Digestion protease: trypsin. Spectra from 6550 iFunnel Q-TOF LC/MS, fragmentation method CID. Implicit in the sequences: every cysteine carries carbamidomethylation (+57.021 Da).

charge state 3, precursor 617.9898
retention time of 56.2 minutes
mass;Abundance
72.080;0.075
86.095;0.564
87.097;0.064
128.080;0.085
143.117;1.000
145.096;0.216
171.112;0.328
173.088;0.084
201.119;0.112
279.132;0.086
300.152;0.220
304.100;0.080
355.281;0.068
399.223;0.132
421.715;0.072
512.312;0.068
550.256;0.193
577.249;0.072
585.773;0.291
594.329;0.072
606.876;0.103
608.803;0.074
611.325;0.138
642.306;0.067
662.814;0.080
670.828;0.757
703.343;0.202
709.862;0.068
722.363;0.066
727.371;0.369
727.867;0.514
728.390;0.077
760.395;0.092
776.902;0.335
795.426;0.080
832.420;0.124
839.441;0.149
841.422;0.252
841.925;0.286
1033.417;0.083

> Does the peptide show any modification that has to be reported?
Negative.

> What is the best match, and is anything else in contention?
GIEVLGLACHVSNAQQR - 99%

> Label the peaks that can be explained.
143.117 (a2), 670.828 (y12²⁺), 86.095 (imm. L/I), 727.867 (y13²⁺ isotope), 727.371 (y13²⁺), 776.902 (y14²⁺), 171.112 (b2), 585.773 (y10²⁺), 841.925 (y15²⁺ isotope), 841.422 (y15²⁺), 300.152 (b3), 703.343 (y6), 550.256 (y9²⁺), 399.223 (b4), 832.420 (y15-H2O²⁺), 72.080 (imm. V), 512.312 (b5), 642.306 (y11²⁺), 87.097 (imm. L/I isotope)